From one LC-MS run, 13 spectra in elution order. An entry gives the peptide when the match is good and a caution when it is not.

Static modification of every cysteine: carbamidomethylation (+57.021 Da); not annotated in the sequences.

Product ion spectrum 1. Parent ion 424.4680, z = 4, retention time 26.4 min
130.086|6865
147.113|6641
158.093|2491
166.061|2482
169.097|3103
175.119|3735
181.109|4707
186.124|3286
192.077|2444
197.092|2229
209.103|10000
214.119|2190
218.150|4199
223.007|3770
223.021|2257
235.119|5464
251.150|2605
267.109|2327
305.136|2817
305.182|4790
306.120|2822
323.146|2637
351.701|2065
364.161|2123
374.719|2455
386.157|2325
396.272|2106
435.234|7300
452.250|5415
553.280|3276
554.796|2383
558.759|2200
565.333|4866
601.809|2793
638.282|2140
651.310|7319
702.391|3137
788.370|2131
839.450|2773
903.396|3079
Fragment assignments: no assignments
What it could be: unknown

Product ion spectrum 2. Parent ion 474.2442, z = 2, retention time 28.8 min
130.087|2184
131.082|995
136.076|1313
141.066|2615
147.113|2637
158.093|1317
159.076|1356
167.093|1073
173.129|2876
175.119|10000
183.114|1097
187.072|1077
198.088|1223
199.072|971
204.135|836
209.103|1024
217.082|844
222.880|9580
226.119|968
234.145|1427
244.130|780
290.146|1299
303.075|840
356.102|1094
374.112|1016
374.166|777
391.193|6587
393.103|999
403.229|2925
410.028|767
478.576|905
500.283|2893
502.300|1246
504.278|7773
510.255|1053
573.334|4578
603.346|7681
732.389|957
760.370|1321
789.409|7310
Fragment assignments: 175.12 [y1 +R], 391.19 [y3 +SE], 504.28 [y4 +I], 603.35 [y5 +V], 732.39 [y6 +E], 789.41 [y7 +G], 159.08 [b2 +GT], 158.09 [y1-NH3], 374.17 [y3-NH3], 244.13 [y4-NH3^2+], 141.07 [b2-H2O], 198.09 [b3-H2O], 131.08 [a2], 187.07 [int GE], 199.07 [int SE-H2O], 217.08 [int SE]
What it could be:
  GTGEVISER, very strong, 98%

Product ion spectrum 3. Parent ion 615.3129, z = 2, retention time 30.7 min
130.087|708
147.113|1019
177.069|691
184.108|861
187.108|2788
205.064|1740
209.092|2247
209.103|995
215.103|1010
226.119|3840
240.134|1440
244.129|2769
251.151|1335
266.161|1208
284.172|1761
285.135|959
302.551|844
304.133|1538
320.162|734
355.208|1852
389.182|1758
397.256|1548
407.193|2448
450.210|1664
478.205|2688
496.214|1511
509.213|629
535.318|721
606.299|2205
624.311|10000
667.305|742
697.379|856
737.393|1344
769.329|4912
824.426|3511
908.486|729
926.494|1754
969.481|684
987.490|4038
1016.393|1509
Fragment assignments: no assignments
What it could be: none found

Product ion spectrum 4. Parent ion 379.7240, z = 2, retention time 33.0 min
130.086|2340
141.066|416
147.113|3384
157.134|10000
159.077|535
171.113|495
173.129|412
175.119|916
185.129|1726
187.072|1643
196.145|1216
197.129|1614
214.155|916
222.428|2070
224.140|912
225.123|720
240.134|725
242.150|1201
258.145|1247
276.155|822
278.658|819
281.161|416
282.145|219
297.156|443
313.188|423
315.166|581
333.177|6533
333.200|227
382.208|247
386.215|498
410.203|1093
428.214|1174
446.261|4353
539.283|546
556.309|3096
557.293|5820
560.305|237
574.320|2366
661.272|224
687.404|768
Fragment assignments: 147.11 [y1 +K], 276.16 [y2 +E], 333.18 [y3 +G], 446.26 [y4 +I], 574.32 [y5 +Q], 687.40 [y6 +L], 185.13 [b2 +AL], 313.19 [b3 +Q], 130.09 [y1-NH3], 258.15 [y2-H2O], 315.17 [y3-H2O], 556.31 [y5-H2O], 557.29 [y5-NH3], 278.66 [y5-H2O^2+], 157.13 [a2], 159.08 [int GE-CO], 171.11 [int IG], 187.07 [int GE], 214.16 [int LQ-CO], 242.15 [int LQ], 428.21 [int QIGE]
What it could be:
  ALQIGEK, strong, 95%

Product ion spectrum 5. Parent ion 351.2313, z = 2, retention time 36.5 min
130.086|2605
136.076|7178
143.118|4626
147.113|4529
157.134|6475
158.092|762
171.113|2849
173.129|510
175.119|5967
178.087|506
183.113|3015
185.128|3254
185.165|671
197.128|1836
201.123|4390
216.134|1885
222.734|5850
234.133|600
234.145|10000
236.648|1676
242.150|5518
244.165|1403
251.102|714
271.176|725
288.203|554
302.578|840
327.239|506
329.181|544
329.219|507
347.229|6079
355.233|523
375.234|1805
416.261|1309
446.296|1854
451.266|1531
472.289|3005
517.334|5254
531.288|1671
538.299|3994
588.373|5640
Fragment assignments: 147.11 [y1 +K], 234.15 [y2 +S], 347.23 [y3 +I], 446.30 [y4 +V], 517.33 [y5 +A], 588.37 [y6 +A], 185.13 [b2 +LA], 355.23 [b4 +AV], 130.09 [y1-NH3], 216.13 [y2-H2O], 329.22 [y3-H2O], 157.13 [a2], 327.24 [a4], 143.12 [int AV-CO], 171.11 [int AV], 173.13 [int IS-CO], 183.11 [int IS-H2O], 201.12 [int IS], 242.15 [int AAV]
What it could be:
  LAAVISK, strong, 95%

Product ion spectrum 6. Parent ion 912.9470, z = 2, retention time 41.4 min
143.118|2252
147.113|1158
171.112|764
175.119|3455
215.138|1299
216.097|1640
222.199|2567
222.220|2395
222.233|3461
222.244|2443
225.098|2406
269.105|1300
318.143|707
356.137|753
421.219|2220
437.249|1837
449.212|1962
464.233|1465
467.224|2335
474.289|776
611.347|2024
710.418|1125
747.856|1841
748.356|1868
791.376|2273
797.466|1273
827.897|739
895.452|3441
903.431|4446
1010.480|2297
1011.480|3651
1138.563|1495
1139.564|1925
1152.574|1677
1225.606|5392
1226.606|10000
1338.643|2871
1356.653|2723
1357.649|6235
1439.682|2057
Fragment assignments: no assignments
What it could be: unassigned
Several fragments fit a peptide of similar m/z: ELSHMSKDETVEYVR, 2+, precursor 911.94. Ions: 175.12 [y1], 437.25 [y3], 467.22 [b4], 895.45 [y7], 1010.48 [y8], 1225.61 [y10], 1356.65 [y11]

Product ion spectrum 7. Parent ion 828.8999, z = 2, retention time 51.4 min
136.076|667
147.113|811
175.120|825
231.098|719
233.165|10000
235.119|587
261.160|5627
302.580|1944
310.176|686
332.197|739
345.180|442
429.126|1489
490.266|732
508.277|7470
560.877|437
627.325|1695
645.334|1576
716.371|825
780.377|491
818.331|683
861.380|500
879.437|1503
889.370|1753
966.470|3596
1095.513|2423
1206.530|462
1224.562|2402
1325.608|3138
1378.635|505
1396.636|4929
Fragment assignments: no assignments
What it could be: no confident match

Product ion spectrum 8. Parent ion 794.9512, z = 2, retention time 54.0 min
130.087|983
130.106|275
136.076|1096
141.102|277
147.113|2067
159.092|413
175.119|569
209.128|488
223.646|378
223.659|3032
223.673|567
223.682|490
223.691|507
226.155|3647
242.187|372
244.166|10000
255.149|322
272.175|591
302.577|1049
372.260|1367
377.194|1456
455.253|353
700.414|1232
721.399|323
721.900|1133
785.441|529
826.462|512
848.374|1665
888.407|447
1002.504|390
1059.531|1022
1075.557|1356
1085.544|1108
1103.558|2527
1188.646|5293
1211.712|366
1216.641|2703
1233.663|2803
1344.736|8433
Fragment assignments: no assignments
What it could be: no reliable match

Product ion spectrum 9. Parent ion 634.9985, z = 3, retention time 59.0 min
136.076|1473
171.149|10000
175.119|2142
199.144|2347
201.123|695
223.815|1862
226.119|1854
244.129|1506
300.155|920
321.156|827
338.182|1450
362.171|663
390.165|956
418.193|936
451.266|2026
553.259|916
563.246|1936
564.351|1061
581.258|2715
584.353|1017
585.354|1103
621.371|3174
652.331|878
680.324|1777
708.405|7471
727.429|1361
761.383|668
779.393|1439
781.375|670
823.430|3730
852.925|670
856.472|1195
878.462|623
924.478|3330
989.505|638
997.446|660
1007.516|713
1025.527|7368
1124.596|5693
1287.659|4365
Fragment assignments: no assignments
What it could be: none found

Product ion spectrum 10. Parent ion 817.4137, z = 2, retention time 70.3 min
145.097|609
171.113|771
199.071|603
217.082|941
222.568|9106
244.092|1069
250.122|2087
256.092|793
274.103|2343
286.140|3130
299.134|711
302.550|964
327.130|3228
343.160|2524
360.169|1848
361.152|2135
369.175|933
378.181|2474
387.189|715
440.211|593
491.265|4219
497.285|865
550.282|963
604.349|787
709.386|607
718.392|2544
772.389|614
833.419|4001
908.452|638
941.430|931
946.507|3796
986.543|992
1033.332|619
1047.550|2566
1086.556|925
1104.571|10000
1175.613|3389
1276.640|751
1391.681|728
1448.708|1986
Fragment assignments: no assignments
What it could be: not identified

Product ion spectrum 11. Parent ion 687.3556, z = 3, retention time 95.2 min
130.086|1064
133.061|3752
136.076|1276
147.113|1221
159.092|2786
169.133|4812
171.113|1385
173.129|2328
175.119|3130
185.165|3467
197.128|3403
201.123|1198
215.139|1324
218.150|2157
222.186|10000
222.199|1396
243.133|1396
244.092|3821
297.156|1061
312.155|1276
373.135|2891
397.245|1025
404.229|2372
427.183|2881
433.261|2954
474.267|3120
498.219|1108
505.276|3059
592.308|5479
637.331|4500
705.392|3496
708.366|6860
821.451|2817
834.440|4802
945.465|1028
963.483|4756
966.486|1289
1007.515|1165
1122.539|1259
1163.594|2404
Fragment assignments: 147.11 [y1 +K], 218.15 [y2 +A], 404.23 [y3 +W], 505.28 [y4 +T], 592.31 [y5 +S], 705.39 [y6 +L], 834.44 [y7 +E], 963.48 [y8 +E], 1163.59 [y10 +SL], 244.09 [b2 +DQ], 373.14 [b3 +E], 130.09 [y1-NH3], 201.12 [y2-NH3], 945.47 [y8-H2O], 966.49 [b9-H2O], 397.25 [int PVLS], 159.09 [imm. W]
What it could be:
  DQESKPVLSLEELSTWAK, very strong, 99%

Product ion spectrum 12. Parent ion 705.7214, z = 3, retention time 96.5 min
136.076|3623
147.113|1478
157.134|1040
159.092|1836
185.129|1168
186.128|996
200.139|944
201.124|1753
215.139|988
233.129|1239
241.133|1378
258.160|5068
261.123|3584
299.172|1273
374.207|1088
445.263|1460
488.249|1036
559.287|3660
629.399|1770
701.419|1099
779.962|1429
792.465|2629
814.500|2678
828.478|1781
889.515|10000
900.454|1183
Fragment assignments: 147.11 [y1 +K], 629.40 [y6], 792.47 [y7 +Y], 889.52 [y8 +P], 445.26 [y8^2+], 900.45 [b7], 200.14 [y2-H2O], 201.12 [y2-NH3], 258.16 [a2], 157.13 [int AI-CO], 185.13 [int AI], 233.13 [int PY-CO], 261.12 [int PY], 299.17 [int INA], 374.21 [int LPY], 488.25 [int NLPY], 559.29 [int PYINA], 136.08 [imm. Y], 159.09 [imm. W]
What it could be:
  WVEEKDIVNLPYINAIAK, strong, 90%

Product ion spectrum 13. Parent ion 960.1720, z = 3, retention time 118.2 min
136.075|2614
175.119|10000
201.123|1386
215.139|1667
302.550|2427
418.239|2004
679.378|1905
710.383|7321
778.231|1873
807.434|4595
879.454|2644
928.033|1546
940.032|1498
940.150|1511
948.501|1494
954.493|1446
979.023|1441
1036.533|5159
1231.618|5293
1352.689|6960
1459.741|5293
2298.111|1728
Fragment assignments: no assignments
What it could be: unassigned

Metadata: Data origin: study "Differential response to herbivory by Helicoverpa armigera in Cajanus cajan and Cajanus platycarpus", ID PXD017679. The material is from Cajanus cajan. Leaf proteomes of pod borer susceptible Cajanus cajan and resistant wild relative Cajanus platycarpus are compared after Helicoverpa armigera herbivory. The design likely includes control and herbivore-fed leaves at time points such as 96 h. Recorded for this sample: material: leaf. Digestion: trypsin. The peptides were measured on Q Exactive HF.